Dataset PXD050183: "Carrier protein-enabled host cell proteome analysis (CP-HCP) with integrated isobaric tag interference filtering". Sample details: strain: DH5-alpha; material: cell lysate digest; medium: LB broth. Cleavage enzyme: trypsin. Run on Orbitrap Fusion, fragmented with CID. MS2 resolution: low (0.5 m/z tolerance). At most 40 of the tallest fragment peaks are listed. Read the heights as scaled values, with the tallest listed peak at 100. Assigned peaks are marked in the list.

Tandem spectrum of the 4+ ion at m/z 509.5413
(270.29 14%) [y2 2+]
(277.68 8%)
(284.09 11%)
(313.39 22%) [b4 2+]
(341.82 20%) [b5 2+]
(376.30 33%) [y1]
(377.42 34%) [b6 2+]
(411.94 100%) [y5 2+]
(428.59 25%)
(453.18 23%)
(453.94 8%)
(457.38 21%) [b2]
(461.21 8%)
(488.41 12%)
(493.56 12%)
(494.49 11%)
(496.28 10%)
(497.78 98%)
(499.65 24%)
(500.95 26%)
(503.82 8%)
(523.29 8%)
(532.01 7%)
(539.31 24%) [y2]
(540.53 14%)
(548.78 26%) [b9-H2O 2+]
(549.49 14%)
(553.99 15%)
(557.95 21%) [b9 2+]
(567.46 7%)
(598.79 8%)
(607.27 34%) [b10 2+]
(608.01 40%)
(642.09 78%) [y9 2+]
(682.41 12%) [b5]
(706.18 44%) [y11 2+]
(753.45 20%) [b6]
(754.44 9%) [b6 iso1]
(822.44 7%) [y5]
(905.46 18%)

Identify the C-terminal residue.
Lysine, i.e. K.

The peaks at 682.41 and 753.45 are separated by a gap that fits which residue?
The two peaks differ by 71.04; this matches alanine (A), residue mass 71.04.

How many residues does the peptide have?
Peptide length = 15 residues.

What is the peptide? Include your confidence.
#1 (tmt)-INPAGAPTYVPGEYK(tmt) (firm)

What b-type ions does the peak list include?
b2, b4, b5, b6, b9 and b10.